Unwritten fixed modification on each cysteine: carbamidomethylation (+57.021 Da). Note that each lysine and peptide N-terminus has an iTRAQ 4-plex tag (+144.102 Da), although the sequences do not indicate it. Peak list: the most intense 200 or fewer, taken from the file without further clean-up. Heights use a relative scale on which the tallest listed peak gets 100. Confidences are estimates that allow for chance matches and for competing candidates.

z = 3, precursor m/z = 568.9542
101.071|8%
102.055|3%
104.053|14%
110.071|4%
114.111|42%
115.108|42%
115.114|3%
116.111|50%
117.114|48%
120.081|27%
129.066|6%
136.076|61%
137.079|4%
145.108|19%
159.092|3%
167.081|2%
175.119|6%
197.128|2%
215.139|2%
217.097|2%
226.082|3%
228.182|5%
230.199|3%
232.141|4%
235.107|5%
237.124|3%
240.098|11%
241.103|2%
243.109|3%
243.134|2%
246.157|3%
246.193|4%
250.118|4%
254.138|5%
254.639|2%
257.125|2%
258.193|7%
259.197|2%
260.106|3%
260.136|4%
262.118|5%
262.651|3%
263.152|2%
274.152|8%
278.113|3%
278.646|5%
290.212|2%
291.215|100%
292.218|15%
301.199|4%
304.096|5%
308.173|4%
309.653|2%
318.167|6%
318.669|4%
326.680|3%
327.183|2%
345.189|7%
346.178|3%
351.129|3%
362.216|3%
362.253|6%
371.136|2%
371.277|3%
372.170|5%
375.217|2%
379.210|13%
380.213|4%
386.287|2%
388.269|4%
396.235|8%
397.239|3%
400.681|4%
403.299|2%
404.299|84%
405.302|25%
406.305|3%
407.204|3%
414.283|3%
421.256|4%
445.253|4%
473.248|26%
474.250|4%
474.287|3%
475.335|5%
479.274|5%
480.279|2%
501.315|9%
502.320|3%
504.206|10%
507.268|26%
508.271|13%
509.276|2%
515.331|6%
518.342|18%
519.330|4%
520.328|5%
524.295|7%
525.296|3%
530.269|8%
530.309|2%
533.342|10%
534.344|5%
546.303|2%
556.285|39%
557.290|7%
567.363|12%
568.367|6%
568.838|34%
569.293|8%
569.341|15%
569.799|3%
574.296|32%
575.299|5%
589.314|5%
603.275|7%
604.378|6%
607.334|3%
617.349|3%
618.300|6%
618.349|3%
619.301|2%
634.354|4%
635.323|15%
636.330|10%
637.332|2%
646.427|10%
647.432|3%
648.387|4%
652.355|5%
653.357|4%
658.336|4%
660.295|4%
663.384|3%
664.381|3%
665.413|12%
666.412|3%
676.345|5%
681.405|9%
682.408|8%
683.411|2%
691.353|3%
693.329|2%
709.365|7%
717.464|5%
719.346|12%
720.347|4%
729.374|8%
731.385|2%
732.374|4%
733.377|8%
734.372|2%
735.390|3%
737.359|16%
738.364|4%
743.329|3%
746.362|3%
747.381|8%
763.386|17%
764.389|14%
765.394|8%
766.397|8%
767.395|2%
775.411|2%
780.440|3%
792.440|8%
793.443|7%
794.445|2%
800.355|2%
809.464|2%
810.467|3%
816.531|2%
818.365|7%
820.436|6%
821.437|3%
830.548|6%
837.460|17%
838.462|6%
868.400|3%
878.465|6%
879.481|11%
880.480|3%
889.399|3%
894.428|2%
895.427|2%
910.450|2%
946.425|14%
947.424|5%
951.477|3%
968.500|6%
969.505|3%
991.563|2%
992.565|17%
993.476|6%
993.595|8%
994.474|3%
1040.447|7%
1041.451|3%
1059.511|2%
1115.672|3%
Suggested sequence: EAQTYMGDFNLK
Confidence: 0.99
Molecular formula: C70[13C]6H117N17[15N]2O23S
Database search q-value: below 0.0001
Protein match: Cilia- and flagella-associated protein 44 (Cfap44, E9Q5M6)
Taxon: Mus musculus
What each peak is: 101.071 imm. Q, 102.055 imm. E, 104.053 imm. M, 114.111 tag reporter, 115.108 tag reporter, 115.114 tag reporter, 116.111 tag reporter, 117.114 tag reporter, 120.081 imm. F, 136.076 imm. Y, 137.079 imm. Y+i, 145.108 intact tag, 246.157 a1, 262.118 int(FN), 274.152 b1, 291.215 y1, 292.218 y1+i, 304.096 int(MGD), 345.189 b2, 386.287 y2-H2O, 404.299 y2, 405.302 y2+i, 406.305 y2+2i, 445.253 a3, 473.248 b3, 474.250 b3+i, 501.315 y3-NH3, 502.320 y3-NH3+i, 518.342 y3, 546.303 a4, 556.285 b4-H2O, 557.290 b4-H2O+i, 574.296 b4, 575.299 b4+i, 648.387 y4-NH3, 665.413 y4, 666.412 y4+i, 709.365 a5, 719.346 b5-H2O, 720.347 b5-H2O+i, 737.359 b5, 738.364 b5+i, 780.440 y5, 820.436 y6-NH3, 821.437 y6-NH3+i, 837.460 y6, 838.462 y6+i, 868.400 b6, 951.477 y7-NH3, 968.500 y7, 969.505 y7+i, 1040.447 b8, 1041.451 b8+i

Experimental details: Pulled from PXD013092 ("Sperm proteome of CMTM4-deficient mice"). Taxon: Mus musculus. Experimental condition: material: sperm; itraq mix: Cmtm4 knockout and wild type. Proteolysis was carried out with trypsin. Spectra were acquired on Q Exactive.